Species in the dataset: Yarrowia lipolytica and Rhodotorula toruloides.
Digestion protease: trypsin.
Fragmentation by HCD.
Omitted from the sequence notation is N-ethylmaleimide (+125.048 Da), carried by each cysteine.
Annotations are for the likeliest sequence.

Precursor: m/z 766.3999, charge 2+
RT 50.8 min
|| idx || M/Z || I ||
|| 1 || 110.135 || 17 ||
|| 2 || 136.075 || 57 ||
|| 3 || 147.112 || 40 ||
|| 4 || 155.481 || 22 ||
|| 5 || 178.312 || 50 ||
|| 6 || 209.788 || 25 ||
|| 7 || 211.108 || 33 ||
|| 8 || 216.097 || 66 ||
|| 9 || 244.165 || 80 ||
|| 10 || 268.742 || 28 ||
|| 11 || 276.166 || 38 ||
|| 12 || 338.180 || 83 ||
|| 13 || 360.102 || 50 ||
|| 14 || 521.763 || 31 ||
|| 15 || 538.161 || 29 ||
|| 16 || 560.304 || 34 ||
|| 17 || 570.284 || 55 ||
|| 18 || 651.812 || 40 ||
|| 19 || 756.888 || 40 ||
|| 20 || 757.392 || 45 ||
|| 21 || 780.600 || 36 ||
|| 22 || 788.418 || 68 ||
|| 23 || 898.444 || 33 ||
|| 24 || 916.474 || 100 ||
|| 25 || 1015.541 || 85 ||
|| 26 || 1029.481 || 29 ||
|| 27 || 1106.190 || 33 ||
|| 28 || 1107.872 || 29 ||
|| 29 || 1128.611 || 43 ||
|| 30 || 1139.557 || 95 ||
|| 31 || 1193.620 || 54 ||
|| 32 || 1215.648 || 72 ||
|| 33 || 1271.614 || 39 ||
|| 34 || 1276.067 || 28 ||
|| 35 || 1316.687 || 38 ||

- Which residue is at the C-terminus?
  Lysine [K].

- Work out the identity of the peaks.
  y1 +K (147.11), y6 (560.30), y8 +VE (788.42), y9 +Q (916.47), y10 +V (1015.54), y12 +SL (1215.65), y13 +T (1316.69), b2 +TN (216.10), b11 (1128.61), prec-H2O^2 (757.39)

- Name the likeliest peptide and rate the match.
  TNTSLVQVEGVADAK (secure)

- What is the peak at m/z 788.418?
  The identity of the m/z 788.418 peak is y8: the last 8 residues (VEGVADAK), charge 1+.

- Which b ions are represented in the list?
  b2 and b11.

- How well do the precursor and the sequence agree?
  From the calculated m/z, 766.4018, an error of -2.4 ppm follows.